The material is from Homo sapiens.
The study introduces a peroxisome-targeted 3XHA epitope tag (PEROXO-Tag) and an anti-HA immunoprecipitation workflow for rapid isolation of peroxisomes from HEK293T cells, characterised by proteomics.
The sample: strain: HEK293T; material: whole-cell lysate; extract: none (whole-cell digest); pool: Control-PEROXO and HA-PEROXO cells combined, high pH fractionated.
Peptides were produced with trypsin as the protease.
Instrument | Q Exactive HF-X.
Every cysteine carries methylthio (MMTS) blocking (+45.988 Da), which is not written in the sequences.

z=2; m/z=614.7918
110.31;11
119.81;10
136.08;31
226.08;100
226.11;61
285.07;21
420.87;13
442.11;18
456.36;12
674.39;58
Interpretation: YCELPPYLGK - 60%
Measured neutral mass: 1227.569 Da
Marked peaks: y6 = 674.39 | b3 = 442.11 | a2 = 285.07 | immonium Y = 136.08